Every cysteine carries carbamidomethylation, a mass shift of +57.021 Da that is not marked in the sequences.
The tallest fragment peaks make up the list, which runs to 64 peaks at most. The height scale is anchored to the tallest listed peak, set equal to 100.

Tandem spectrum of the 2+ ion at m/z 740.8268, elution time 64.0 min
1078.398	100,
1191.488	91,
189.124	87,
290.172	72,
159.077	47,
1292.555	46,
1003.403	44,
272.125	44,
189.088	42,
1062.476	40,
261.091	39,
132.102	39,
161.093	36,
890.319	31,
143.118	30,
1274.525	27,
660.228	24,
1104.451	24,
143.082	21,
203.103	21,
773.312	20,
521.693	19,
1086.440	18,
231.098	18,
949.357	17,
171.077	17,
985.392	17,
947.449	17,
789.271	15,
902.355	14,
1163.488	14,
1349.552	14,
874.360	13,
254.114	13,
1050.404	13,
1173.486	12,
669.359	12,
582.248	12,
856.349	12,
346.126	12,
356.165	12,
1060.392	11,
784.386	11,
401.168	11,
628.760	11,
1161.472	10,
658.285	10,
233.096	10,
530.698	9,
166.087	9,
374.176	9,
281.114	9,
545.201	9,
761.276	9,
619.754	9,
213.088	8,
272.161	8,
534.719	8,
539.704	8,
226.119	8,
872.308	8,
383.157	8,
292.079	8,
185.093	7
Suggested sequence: STTEDYDHEITGL
Probability correct: 0.99
Not ruled out: none close
Modifications: none
Matched intensity: 61%
Bonds covered: 10 of 12
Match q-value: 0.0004
From protein: Pancreatic adenocarcinoma up-regulated factor (ZG16B, Q96DA0)
Observed mass: 1479.639 Da
Residues whose order the peaks leave open: S1-T2, T3-E4
Marked peaks:
1078.398	b9
1191.488	b10
189.124	y2
290.172	y3
159.077	TG internal
272.125	b3-H2O
189.088	b2
1062.476	y9
132.102	y1
161.093	a2
1274.525	b11-H2O
203.103	TT internal
231.098	TE internal
949.357	b8
171.077	b2-H2O
947.449	y8
1163.488	a10
1349.552	b12
1050.404	a9
669.359	y6
346.126	TED internal
1060.392	b9-H2O
784.386	y7
401.168	b4-H2O
530.698	b9-H2O++
545.201	YDHE internal
213.088	TE-H2O internal
272.161	y3-H2O
539.704	b9++
185.093	TT-H2O internal

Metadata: The sample material stems from Homo sapiens. Sample details: method: Orbitrap Fusion Lumos, chymotrypsin digest, EThcD. The enzyme used for digestion was chymotrypsin. Fragmented by HCD.